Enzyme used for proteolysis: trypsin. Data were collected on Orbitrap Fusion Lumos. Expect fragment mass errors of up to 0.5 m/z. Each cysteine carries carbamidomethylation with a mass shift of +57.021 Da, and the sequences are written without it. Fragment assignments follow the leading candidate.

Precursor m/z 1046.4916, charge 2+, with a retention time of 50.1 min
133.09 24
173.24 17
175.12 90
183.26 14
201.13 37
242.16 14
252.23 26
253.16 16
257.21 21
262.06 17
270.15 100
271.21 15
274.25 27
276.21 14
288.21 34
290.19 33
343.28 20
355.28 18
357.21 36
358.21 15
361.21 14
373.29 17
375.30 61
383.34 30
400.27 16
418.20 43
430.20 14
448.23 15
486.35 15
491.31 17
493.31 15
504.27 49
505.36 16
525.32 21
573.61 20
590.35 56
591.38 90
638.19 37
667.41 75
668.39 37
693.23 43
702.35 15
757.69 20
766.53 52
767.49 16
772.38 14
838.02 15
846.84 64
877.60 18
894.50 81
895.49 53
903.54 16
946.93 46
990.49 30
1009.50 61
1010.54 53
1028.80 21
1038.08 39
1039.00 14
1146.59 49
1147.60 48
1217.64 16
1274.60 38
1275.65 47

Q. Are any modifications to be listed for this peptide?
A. None to report.

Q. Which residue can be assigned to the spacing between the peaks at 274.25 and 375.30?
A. For a gap of 101.05, the match is threonine (T), with residue mass 101.05.

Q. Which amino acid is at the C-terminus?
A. Arginine (R).

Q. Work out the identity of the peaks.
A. y1 = 175.12, y2 = 274.25, y3 = 375.30, y4 = 504.27, y5 = 667.41, y7 = 894.50, y8 = 1009.50, y9 = 1146.59, y10 = 1217.64, y11 = 1274.60, y16^2+ = 946.93, b2 = 201.13, b3 = 288.21, y2-NH3 = 257.21, y4-H2O = 486.35, b2-H2O = 183.26, b3-H2O = 270.15, b4-H2O = 383.34, a2 = 173.24, a4 = 373.29, y6 or y13^2+ = 766.53, y4 isotope = 505.36, y5 isotope = 668.39, y7 isotope = 895.49

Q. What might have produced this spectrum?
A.
  LSSLCEQGAHDQVYETVR (confidence 99%)

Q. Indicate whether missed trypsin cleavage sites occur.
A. It has none.